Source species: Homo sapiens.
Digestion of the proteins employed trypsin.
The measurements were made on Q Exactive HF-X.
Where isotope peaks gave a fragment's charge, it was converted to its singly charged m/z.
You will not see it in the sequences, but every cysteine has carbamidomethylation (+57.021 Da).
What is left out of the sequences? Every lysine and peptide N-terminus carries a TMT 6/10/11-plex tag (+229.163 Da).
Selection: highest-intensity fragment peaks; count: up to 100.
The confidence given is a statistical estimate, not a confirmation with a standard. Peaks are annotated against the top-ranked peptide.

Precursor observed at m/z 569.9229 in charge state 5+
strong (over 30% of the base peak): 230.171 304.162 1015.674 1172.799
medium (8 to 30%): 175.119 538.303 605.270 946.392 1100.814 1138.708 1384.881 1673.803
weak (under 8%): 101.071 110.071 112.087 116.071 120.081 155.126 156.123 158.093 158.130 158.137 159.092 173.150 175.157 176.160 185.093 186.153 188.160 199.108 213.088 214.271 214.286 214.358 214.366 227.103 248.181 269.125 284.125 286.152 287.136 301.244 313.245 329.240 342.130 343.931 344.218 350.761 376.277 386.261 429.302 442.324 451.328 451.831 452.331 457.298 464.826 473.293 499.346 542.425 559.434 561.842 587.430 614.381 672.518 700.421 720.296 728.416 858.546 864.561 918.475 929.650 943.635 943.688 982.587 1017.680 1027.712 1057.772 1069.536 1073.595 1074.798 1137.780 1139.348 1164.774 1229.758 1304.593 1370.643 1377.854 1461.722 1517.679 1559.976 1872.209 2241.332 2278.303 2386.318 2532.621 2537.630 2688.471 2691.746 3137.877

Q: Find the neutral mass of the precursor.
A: The m/z less the proton mass (1.00728), all multiplied by 5, is 2844.578 Da.

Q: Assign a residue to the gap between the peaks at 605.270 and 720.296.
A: For a gap of 115.026, the match is aspartate (D), with residue mass 115.027.

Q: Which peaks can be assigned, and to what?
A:
mz,ion
112.087,immonium R-NH3
158.093,y1-NH3
159.092,immonium W
175.119,y1
185.093,int DP-CO
199.108,int PE-CO
213.088,int DP
227.103,int PE
230.171,whole tag
284.125,int PDA
286.152,y2-H2O
287.136,y2-NH3
304.162,y2
342.130,int PED
350.761,b2^2
473.293,int KD
559.434,a1
587.430,b1
605.270,y4
672.518,a2
720.296,y5
728.416,int PDASK
946.392,y7
1057.772,b3
1172.799,b4
1384.881,b6
1461.722,y10
1673.803,y12
2241.332,b12

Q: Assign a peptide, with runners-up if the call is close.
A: {"KIKDPDASKPEDWDER": "99%"}